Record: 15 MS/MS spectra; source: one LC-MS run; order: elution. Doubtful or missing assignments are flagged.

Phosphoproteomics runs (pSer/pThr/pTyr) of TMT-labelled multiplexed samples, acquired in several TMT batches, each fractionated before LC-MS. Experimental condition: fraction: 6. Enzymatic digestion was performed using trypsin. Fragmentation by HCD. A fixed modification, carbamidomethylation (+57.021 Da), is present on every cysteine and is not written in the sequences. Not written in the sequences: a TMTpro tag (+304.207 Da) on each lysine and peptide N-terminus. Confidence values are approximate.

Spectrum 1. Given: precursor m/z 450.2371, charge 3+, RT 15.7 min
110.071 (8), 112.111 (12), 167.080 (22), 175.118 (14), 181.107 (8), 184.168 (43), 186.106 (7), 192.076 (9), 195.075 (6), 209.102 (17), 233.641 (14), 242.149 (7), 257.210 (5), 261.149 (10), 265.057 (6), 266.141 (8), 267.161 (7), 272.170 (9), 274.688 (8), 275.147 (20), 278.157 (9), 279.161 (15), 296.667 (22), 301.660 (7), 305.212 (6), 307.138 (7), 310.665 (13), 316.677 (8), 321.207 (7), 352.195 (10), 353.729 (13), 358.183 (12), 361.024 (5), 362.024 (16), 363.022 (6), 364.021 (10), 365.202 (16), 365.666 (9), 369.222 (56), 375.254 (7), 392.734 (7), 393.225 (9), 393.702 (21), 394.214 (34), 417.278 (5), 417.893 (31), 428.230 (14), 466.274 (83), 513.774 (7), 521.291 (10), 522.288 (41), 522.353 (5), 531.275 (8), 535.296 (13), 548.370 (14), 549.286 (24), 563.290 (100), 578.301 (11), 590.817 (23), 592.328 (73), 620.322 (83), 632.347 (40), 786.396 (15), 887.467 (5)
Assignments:
ion	m/z
y4	466.274
y3	369.222
y1	175.118
y4++	233.641
y3-NH3	352.195
y2	272.170
intact tag	305.212
Possible identities:
* AT(ph)SPAAPPPR	25%
* ASDSDLSPPR	10%
* ASRS(ph)PPPPR	5%
More than one peptide fits the precursor and some of the fragments.

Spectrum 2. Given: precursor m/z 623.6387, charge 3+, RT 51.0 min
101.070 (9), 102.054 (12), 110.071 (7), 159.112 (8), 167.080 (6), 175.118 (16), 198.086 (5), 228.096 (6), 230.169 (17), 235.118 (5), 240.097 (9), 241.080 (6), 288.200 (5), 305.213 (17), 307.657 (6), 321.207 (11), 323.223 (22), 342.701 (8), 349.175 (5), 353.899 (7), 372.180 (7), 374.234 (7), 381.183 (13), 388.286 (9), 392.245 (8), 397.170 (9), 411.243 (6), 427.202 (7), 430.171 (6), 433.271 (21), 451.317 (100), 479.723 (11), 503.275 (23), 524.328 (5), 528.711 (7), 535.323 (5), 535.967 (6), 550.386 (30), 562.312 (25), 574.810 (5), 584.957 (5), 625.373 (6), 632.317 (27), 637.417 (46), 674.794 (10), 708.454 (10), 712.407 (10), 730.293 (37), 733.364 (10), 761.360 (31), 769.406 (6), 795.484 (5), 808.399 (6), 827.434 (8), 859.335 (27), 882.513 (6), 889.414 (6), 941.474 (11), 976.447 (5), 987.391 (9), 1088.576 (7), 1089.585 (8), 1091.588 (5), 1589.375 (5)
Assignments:
ion	m/z
y1	451.317
y3	637.417
b3	730.293
b4-H3PO4	761.360
y2	550.386
b4	859.335
b3-H3PO4	632.317
b2-H3PO4	503.275
intact tag	305.213
immonium E	102.054
y4	708.454
b5	987.391
immonium Q	101.070
y6	882.513
b5-H3PO4	889.414
y5	795.484
b6-H3PO4	976.447
Possible identities:
* S(ph)EEEQSSASVK	90%
Calculated mass: 1867.9061 Da; Bond coverage: 8 of 10

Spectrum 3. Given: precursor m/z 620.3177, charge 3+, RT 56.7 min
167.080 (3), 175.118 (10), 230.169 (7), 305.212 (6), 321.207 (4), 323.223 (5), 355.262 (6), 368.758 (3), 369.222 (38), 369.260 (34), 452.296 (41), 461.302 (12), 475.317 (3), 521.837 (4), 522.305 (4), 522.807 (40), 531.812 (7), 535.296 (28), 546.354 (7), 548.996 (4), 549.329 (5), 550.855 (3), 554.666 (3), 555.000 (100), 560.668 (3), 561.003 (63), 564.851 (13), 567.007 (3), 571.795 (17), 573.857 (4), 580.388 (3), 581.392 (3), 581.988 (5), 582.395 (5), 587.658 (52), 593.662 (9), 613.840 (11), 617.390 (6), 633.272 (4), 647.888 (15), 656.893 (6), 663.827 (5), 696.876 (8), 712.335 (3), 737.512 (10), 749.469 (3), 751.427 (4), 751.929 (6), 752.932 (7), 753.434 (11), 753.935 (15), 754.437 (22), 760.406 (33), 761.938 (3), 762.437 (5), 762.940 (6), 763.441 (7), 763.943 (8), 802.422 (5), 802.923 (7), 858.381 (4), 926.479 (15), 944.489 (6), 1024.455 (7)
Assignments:
ion	m/z
parent-H3PO4+++	587.658
b3-H3PO4++	452.296
y3	369.222
b1++	369.260
y7-H3PO4	760.406
y5-H3PO4	535.296
b5-H3PO4++	564.851
b5++	613.840
y1	175.118
b1	737.512
b7-H3PO4++	696.876
y9-H3PO4	1024.455
intact tag	305.212
y5	633.272
y7	858.381
Possible identities:
* KPS(ph)PQPS(ph)PPR	99%
Calculated mass: 1857.9400 Da; Bond coverage: 5 of 9

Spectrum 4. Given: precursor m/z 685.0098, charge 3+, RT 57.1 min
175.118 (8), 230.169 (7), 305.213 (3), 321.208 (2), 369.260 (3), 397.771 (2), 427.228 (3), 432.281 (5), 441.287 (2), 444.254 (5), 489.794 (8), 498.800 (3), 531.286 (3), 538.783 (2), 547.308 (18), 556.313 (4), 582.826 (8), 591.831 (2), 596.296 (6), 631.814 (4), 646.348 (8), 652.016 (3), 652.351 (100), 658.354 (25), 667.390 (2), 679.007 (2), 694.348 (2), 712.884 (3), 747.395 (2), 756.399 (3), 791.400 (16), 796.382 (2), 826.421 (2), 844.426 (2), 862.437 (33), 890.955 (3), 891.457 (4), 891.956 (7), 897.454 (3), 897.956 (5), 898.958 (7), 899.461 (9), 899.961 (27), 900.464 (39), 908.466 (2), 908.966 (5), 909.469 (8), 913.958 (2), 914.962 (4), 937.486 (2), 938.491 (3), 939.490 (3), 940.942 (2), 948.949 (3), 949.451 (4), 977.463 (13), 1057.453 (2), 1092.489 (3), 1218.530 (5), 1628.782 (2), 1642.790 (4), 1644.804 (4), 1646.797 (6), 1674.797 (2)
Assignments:
ion	m/z
parent-H3PO4+++	652.351
y8	862.437
b5-H3PO4++	547.308
y7	791.400
y9	977.463
b4-H3PO4++	489.794
b6-H3PO4++	582.826
y1	175.118
b5++	596.296
y12-H3PO4	1218.530
b3-H3PO4++	432.281
y4	444.254
b6++	631.814
b1++	369.260
y10	1092.489
b9-H3PO4++	756.399
y4-NH3	427.228
y5	531.286
b8-H3PO4++	712.884
intact tag	305.213
b4++	538.783
parent-H2O+++	679.007
y8-H2O	844.426
b9-H2O++	796.382
b2++	397.771
y6	694.348
Possible identities:
* KGS(ph)DDAPYSPTAR	99%
Calculated mass: 2052.0174 Da; Bond coverage: 10 of 12

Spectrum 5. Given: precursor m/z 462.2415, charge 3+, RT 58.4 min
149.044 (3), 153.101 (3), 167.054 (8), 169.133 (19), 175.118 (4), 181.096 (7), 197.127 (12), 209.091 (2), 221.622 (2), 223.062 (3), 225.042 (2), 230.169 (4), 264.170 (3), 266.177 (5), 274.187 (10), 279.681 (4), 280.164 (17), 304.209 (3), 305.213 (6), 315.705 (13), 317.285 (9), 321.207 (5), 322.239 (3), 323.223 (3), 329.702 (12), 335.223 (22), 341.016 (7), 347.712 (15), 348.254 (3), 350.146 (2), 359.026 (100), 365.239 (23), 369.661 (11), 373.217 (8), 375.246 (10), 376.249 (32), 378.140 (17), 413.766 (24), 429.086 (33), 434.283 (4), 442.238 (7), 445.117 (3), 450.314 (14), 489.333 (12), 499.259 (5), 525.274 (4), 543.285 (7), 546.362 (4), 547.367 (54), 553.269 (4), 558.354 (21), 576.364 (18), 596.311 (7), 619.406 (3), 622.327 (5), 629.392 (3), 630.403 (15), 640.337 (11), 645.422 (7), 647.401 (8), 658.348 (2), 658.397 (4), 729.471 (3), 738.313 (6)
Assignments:
ion	m/z
b1	376.249
b3-H2O	558.354
b3	576.364
b2	489.333
y6-H3PO4	640.337
y6++	369.661
y3	373.217
b4	647.401
y5-H3PO4	543.285
y4-H3PO4	442.238
intact tag	305.213
y6	738.313
y1	175.118
b4-H2O	629.392
a1	348.254
a4	619.406
y4-H3PO4++	221.622
Possible identities:
* AISAPTS(ph)PTR	95%
Calculated mass: 1383.7084 Da; Bond coverage: 6 of 9

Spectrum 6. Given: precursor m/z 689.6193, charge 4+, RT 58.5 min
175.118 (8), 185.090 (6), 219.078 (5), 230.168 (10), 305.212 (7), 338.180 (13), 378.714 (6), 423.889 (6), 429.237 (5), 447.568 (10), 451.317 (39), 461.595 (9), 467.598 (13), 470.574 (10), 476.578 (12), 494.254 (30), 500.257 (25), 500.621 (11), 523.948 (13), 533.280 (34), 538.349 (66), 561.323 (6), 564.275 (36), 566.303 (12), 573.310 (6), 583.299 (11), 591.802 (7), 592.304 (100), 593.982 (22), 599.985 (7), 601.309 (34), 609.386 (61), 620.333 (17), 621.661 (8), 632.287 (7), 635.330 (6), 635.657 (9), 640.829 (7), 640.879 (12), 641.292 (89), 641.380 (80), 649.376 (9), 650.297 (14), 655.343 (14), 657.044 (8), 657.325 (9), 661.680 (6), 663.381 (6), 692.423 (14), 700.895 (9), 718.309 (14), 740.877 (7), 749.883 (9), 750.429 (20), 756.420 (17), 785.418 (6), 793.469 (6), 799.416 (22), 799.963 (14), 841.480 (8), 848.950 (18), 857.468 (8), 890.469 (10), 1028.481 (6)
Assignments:
ion	m/z
y2	538.349
y3	609.386
y1	451.317
b9+++	533.280
b8+++	500.257
b9++	799.416
b9-H3PO4++	750.429
b10++	848.950
y4	756.420
b10-H3PO4++	799.963
y4-CH4SO	692.423
b10+++	566.303
b7+++	476.578
b11-H2O++	890.469
b6+++	447.568
b8-H3PO4++	700.895
b8++	749.883
y5	857.468
b8-H2O++	740.877
b11+++	599.985
intact tag	305.212
b5++	635.330
y4++	378.714
y5-CH4SO	793.469
b5+++	423.889
y5++	429.237
Possible identities:
* KS(ph)NNHASAVVTTTM(ox)ASK	65%
* KSNNHAS(ph)AVVTTTM(ox)ASK	10%
Localization is not certain.

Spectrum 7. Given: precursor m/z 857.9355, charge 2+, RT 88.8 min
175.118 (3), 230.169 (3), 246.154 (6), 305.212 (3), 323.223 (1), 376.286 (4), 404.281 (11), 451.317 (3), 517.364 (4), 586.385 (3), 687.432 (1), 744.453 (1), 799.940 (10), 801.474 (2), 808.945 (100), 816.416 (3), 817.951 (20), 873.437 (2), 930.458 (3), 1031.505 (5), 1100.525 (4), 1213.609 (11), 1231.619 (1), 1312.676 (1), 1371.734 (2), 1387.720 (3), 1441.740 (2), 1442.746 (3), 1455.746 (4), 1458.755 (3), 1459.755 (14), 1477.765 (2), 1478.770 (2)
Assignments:
ion	m/z
parent-H3PO4++	808.945
y13-H3PO4	1213.609
b1	404.281
y2	246.154
y11	1031.505
y12-H3PO4	1100.525
b2	517.364
a1	376.286
y10	930.458
b3-H3PO4	586.385
intact tag	305.212
y8	816.416
y1	175.118
b6-H3PO4	801.474
y9	873.437
b12-H3PO4	1371.734
b4-H3PO4	687.432
b5-H3PO4	744.453
Possible identities:
* VLS(ph)TGGPGSSLEAR	98%
Calculated mass: 1713.8623 Da; Bond coverage: 8 of 13

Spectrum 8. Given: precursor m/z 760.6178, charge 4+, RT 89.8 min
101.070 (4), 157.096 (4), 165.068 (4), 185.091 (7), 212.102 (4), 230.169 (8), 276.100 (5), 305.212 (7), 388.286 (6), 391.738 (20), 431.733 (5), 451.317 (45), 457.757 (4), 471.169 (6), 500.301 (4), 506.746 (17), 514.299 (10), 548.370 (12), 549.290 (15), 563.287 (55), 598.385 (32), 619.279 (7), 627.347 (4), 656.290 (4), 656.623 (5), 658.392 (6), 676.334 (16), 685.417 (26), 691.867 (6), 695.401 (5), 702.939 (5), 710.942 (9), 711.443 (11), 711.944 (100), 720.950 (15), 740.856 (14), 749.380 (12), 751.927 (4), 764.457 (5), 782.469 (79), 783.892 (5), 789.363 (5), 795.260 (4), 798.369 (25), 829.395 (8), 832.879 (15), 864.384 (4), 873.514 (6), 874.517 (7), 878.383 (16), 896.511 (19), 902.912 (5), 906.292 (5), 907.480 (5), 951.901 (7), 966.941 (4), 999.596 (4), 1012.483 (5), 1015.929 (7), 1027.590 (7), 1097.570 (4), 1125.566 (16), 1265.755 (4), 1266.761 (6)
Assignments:
ion	m/z
y4	782.469
b6++	563.287
y1	451.317
y2	598.385
y3	685.417
b10++	798.369
y4++	391.738
y5	896.511
b5++	506.746
b11++	878.383
b6	1125.566
b8++	676.334
b9++	740.856
b10-H3PO4++	749.380
b6-H3PO4++	514.299
b11-H3PO4++	829.395
b12++	951.901
b13++	1015.929
intact tag	305.212
b6-H3PO4	1027.590
int. PS	185.091
int. PEED	471.169
b3-H3PO4	658.392
b9-H3PO4++	691.867
int. M(ox)Q	276.100
y4-H2O	764.457
b5	1012.483
b10-H2O++	789.363
b12-H3PO4++	902.912
immonium Q	101.070
b13-H3PO4++	966.941
int. NP	212.102
b5-H3PO4++	457.757
b8-H3PO4++	627.347
a6	1097.570
int. PS-CO	157.096
Possible identities:
* RQS(ph)QQLPEEDCM(ox)QLNPSFK	95%
Calculated mass: 3038.4488 Da; Bond coverage: 13 of 18

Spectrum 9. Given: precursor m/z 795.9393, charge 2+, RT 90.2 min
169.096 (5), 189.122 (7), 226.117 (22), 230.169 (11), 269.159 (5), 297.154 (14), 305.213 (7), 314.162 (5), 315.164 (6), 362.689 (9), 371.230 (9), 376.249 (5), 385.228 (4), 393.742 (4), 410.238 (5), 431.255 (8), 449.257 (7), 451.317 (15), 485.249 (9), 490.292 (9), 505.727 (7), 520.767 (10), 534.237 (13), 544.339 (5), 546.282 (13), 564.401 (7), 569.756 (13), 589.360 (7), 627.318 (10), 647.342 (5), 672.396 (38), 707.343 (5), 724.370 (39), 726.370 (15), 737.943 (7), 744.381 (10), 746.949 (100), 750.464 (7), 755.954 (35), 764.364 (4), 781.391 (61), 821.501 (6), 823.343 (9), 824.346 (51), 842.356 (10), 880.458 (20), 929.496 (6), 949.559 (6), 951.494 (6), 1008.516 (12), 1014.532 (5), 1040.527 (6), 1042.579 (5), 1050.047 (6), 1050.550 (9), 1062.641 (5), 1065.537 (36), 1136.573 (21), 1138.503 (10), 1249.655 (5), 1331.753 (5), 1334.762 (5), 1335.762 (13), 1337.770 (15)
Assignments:
ion	m/z
parent-H3PO4++	746.949
b5-H3PO4	672.396
y1	451.317
b2-H3PO4	431.255
y4	750.464
intact tag	305.213
y2	564.401
b8-H3PO4	929.496
y5	821.501
y7	949.559
b3-H3PO4	544.339
b9-H3PO4	1042.579
y8	1062.641
Possible identities:
* GS(ph)LGAAGELK	99%
Calculated mass: 1589.8675 Da; Bond coverage: 6 of 9

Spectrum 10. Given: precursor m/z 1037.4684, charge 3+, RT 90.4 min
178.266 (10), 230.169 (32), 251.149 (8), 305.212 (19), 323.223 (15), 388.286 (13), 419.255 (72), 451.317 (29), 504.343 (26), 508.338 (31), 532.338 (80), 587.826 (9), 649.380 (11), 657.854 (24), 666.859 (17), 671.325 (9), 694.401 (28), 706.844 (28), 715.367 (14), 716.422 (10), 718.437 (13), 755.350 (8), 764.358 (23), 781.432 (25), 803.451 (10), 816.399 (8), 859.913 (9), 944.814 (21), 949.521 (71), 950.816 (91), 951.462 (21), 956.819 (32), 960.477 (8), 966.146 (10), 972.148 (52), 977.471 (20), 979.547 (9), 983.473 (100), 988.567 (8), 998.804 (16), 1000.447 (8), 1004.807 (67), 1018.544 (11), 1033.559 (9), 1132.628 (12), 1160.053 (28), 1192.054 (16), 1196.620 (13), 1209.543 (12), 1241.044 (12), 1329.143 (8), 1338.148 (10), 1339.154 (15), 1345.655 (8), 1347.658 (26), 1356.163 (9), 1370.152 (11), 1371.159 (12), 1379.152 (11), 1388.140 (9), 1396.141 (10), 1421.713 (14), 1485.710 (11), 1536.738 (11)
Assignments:
ion	m/z
b2	532.338
b1	419.255
y7	949.521
parent-H3PO4+++	1004.807
y2	508.338
y1	451.317
y4	694.401
y11-H3PO4++	706.844
a2	504.343
y5	781.432
y12-H3PO4++	764.358
intact tag	305.212
b11-CH4SO	1421.713
b8	1196.620
b8-CH4SO	1132.628
y21-H3PO4++	1241.044
b11	1485.710
y8-H3PO4	1018.544
b12-CH4SO	1536.738
b5	803.451
b4	716.422
b7-CH4SO	1033.559
y10-H3PO4++	671.325
y9-H3PO4++	587.826
Possible identities:
* NLPSSM(ox)FVSSDDAS(ph)RS(ph)PASGEGK	95%
Calculated mass: 3109.3962 Da; Bond coverage: 11 of 22

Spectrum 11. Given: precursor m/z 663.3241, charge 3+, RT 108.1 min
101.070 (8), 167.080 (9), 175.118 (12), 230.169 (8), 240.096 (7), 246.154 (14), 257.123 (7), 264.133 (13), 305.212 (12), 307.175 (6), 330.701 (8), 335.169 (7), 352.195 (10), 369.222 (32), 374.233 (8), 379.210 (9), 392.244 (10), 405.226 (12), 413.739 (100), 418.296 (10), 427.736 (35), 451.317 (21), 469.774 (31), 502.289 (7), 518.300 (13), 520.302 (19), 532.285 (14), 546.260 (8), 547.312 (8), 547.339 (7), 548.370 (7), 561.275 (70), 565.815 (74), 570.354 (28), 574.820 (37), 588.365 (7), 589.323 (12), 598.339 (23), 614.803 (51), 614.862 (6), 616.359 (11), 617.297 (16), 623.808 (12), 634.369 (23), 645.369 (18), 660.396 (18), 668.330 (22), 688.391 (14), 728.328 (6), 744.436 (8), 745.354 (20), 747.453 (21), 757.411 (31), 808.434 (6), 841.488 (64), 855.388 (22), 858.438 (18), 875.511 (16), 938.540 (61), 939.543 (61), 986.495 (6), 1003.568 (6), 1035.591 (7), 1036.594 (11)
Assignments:
ion	m/z
y7	841.488
y8 isotope	939.543
y8	938.540
y3	369.222
y8++	469.774
b5-H3PO4	855.388
b2	520.302
y5	645.369
y4	532.285
b4-H3PO4	688.391
y9++	518.300
y1	175.118
intact tag	305.212
b3-H3PO4	589.323
y3-NH3	352.195
b1	392.244
y6	744.436
immonium Q	101.070
y9	1035.591
b2-H2O	502.289
Possible identities:
* SQS(ph)VS(ph)PPPVLYPPR	98%
Calculated mass: 1986.9542 Da; Bond coverage: 10 of 13

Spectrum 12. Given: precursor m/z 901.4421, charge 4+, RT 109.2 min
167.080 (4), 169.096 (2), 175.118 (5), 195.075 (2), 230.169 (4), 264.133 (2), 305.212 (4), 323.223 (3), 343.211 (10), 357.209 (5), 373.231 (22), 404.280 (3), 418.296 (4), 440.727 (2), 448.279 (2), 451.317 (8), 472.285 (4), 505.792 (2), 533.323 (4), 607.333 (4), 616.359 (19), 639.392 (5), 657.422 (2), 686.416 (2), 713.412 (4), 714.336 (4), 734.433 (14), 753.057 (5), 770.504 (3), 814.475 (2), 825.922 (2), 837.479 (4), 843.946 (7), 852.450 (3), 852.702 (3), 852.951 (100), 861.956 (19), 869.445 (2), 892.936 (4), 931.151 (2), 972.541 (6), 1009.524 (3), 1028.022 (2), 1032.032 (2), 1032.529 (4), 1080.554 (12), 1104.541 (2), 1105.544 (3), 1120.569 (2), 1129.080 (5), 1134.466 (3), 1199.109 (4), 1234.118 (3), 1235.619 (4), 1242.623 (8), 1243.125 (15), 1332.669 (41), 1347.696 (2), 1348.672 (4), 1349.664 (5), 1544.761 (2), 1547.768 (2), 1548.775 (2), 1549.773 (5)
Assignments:
ion	m/z
b3-H3PO4	616.359
y25-H3PO4++ isotope	1243.125
y21++	1080.554
y25-H3PO4++	1242.623
y9	972.541
y22++	1129.080
y22+++	753.057
y1	175.118
y4	472.285
y24-H3PO4++	1199.109
y20++ isotope	1032.529
b3	714.336
b4-H3PO4	713.412
b2	533.323
intact tag	305.212
b1	404.280
y20++	1032.032
y22-NH3++	1120.569
y7	814.475
y17++	825.922
y6	686.416
y27-H3PO4++	1347.696
Possible identities:
* VET(ph)PPLSAS(ph)PPQQRPPGPGTGDSAQTLPSLR	98%
Calculated mass: 3601.7503 Da; Bond coverage: 12 of 30

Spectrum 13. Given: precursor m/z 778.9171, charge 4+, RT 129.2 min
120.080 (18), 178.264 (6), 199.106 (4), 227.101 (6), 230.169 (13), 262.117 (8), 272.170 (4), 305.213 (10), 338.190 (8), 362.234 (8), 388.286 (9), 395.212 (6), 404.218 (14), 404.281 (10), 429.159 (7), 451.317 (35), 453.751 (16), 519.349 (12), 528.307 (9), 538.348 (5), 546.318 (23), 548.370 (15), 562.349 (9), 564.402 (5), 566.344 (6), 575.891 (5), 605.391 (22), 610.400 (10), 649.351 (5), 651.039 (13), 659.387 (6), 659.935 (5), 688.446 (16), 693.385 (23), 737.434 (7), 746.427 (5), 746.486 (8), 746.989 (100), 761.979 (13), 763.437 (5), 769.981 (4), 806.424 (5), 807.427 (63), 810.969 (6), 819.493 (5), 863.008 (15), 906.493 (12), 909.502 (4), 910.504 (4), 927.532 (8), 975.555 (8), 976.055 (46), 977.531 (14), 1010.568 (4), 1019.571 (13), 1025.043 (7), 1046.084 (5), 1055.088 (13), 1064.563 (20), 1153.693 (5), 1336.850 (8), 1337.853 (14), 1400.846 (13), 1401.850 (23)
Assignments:
ion	m/z
b5	807.427
y13-H3PO4++	976.055
y1	451.317
b4	693.385
b3	546.318
y3	605.391
b8	1064.563
immonium F	120.080
y8-H3PO4++	688.446
y11-H3PO4++	863.008
y2	548.370
b7	977.531
y9-H3PO4++	761.979
y14-H3PO4++	1019.571
y15-H3PO4++	1055.088
b6	906.493
y4++	519.349
intact tag	305.213
y6-H3PO4++	610.400
b3-H2O	528.307
y12-H3PO4++	927.532
int. FN	262.117
b1	362.234
y8++	737.434
int. PESD	429.159
y13++	1025.043
y6++	659.387
int. PE	227.101
y9++	810.969
y5++	575.891
y10-H3PO4++	819.493
y7-H3PO4++	659.935
int. PE-CO	199.106
Possible identities:
* GPSFNVASPESDFGVS(ph)LKGPK	99%
Calculated mass: 3111.6464 Da; Bond coverage: 15 of 20

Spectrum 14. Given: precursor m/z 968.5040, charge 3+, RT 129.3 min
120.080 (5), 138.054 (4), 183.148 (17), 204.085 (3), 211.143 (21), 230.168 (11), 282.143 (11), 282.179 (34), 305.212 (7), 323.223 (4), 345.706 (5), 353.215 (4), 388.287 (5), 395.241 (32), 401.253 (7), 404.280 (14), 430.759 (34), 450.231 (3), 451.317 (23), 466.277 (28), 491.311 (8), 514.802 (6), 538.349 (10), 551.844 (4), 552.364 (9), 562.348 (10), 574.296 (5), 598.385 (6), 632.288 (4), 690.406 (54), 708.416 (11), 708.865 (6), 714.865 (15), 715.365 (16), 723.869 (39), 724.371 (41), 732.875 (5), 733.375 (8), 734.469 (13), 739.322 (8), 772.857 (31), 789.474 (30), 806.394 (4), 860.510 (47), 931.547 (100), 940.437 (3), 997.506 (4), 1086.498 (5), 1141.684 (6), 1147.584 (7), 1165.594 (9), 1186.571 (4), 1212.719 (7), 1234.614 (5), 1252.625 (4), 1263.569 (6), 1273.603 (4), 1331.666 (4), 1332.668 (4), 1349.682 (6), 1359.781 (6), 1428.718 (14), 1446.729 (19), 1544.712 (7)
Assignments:
ion	m/z
b7	931.547
b4	690.406
b6	860.510
y12-H3PO4++ isotope	724.371
y12-H3PO4++	723.869
int. APL	282.179
y12++	772.857
b5	789.474
y1	451.317
int. PL	211.143
y12-H3PO4	1446.729
int. PL-CO	183.148
b1	404.280
y4-H3PO4	708.416
int. PPS	282.143
b3	562.348
y9-H3PO4	1165.594
y2	552.364
b2	491.311
y12	1544.712
intact tag	305.212
b10	1212.719
b11	1359.781
b9	1141.684
y9	1263.569
y11-H3PO4	1349.682
immonium F	120.080
int. AAPL	353.215
y10-H3PO4	1252.625
y9++	632.288
y7-H3PO4	997.506
y4	806.394
int. PPSPA	450.231
Possible identities:
* VSAQVAAPLAFPPSPASSDS(ph)STK	55%
* VSAQVAAPLAFPPSPASSDSS(ph)TK	40%
Localization is not certain.

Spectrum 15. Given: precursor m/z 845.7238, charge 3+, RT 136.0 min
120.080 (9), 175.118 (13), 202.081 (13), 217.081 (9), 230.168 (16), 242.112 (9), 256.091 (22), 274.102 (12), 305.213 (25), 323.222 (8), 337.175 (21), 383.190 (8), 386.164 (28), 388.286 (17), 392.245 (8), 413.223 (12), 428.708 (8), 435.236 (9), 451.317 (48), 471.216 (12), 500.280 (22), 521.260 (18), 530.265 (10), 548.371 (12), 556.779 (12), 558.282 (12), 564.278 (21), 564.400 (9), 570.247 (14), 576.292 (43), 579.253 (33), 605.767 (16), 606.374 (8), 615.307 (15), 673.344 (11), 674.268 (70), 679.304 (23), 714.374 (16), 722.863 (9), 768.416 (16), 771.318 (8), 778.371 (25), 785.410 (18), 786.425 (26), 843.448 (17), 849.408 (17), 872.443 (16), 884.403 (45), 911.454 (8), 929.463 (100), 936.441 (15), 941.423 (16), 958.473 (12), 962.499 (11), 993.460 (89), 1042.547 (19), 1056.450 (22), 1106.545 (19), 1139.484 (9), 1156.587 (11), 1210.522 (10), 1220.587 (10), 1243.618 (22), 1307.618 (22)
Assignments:
ion	m/z
y9-CH4SO	929.463
y9	993.460
b3	674.268
b5	884.403
b3-H3PO4	576.292
b5-H3PO4	786.425
intact tag	305.213
y6	778.371
y5	679.304
b7	1056.450
int. GDT-H2O	256.091
y12-CH4SO	1243.618
y12	1307.618
y4-CH4SO	500.280
y4	564.278
y10-CH4SO	1042.547
y10	1106.545
y7-CH4SO	785.410
y7	849.408
b6-H3PO4	843.448
b6	941.423
y8-CH4SO	872.443
y6-CH4SO	714.374
y8	936.441
y5-CH4SO	615.307
y1	175.118
int. SN	202.081
int. GDT	274.102
b7-H3PO4	958.473
b4-H3PO4	673.344
y11-CH4SO	1156.587
y11	1220.587
b9-H2O	1210.522
int. DT	217.081
y3	435.236
b8-H2O	1139.484
int. DPLG	383.190
b1	392.245
b4	771.318
Possible identities:
* SS(ph)DPLGDTASNLGSAVDELM(ox)R	98%
Calculated mass: 2534.1532 Da; Bond coverage: 17 of 20